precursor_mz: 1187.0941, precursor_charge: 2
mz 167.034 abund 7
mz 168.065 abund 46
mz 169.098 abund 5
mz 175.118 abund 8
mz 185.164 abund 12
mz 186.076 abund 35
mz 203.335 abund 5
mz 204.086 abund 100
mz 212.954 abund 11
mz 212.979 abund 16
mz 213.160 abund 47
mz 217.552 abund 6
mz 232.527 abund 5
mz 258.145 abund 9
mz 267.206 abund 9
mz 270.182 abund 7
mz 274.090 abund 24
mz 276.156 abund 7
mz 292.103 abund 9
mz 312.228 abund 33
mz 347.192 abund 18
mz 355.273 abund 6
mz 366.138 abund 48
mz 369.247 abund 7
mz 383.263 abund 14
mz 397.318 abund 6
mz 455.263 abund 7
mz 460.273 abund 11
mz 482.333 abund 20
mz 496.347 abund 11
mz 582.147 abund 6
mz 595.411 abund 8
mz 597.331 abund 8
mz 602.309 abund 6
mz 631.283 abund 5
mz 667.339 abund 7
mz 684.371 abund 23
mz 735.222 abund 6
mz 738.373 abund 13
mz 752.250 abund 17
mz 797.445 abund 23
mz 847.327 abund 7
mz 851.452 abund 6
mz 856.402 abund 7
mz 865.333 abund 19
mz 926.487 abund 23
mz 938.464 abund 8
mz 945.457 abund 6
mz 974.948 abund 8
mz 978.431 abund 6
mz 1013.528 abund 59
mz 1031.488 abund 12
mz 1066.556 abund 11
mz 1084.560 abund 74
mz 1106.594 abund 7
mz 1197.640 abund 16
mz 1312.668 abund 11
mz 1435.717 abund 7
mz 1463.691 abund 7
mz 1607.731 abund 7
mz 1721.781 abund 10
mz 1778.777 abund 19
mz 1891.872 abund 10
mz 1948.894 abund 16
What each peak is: 1084.56 (y10), 1013.53 (y9), 213.16 (b2), 312.23 (b3), 684.37 (y6), 797.45 (y7), 926.49 (y8), 482.33 (b5), 1778.78 (y17), 347.19 (y3), 1948.89 (y19), 1197.64 (y11), 383.26 (int(LVIG)), 185.16 (a2), 1031.49 (y20++), 460.27 (y4), 1312.67 (y12), 1066.56 (y10-H2O), 1721.78 (y16), 1891.87 (y18), 258.15 (y2-H2O), 597.33 (y5), 595.41 (b6), 974.95 (y19++), 1607.73 (y15), 667.34 (y6-NH3), 1463.69 (y13), 270.18 (int(VIG)), 276.16 (y2)
Candidate: VLVIGLGNSGC(+47.98)DIASELSHIAEK
Probability correct: 0.85
Also possible: anything else (0.15)
PTMs: trioxidation on C11; Formula: C100H169N27O37S; Precursor error: -6.6 ppm; Share of listed intensity explained: 52%; From protein: Flavin-containing monooxygenase 3 (FMO3, Q8HYJ9); Order not fixed by the main ion series: V1-L2, S9-G10, E22-K23

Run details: The sample material stems from Bos taurus. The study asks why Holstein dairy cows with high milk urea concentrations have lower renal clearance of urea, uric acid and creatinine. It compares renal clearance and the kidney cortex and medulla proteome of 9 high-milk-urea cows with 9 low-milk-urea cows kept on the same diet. Conditions of this sample: strain: German Holstein; material: kidney cortex and medulla; medium: total mixed ration, 15% crude protein. The enzyme used for digestion was trypsin. Acquired on Q Exactive HF.